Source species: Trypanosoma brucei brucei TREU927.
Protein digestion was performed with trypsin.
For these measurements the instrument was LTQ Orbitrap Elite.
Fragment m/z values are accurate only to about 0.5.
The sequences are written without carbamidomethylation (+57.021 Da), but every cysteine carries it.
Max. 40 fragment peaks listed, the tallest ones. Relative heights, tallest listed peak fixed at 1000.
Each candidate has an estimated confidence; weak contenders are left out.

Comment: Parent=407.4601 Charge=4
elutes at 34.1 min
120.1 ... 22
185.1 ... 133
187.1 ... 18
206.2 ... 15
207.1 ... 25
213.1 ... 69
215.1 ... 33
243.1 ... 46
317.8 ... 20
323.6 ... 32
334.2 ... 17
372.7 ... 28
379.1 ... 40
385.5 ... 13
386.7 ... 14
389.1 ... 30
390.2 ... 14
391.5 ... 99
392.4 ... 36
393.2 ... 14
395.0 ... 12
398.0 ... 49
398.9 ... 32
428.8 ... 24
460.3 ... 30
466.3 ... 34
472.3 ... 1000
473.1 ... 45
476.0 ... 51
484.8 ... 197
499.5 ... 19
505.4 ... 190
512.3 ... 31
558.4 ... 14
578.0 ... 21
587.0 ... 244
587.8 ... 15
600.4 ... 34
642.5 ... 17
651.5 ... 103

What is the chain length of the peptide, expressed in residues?
13 residues long.

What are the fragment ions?
120.1 → imm. F
185.1 → a2+
213.1 → b2+
391.5 → y6++ or y9+++
472.3 → y11+++
484.8 → y7++
505.4 → y12+++
587.0 → y9++
651.5 → y10++

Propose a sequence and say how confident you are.
IVLEGFWDHHVM[+15.9949]K, fairly confident, 90%